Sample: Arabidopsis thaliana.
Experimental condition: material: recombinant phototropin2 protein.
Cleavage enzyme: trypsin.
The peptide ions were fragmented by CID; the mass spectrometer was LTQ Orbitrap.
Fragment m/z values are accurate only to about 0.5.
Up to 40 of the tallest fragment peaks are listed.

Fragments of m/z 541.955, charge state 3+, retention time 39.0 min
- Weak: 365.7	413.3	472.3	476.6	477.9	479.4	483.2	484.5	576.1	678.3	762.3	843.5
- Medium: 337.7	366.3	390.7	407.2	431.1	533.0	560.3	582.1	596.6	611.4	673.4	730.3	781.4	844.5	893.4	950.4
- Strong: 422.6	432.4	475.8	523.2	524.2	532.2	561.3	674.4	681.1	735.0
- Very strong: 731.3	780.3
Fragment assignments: y5(2+) (337.7); y6(2+) (366.3); b7(2+) (390.7); y7(2+) (422.6); y3 (432.4); y8(2+) (472.3); b9(2+) (475.8); b10-H2O(2+) (523.2); b10(2+) (532.2); y4 (561.3); b5 (582.1); b11(2+) (596.6); y5 (674.4); b12(2+) (678.3); b6 (681.1); y6 (731.3); b13(2+) (735.0); b7-H2O (762.3); b7 (780.3); b7+i (781.4); y7 (844.5); b8 (893.4); b9 (950.4)
Candidates:
  FYAAEVVIGLEYLH (confident)
Modifications: none; Formula: C79H114N16O21; Calculated mass: 1622.8344 Da; Share of listed intensity explained: 79%; Bond coverage: 9 of 13; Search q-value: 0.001; Observed mass: 1622.843 Da; Specificity: one end was not made by the enzyme; Order not fixed by the main ion series: F1-E5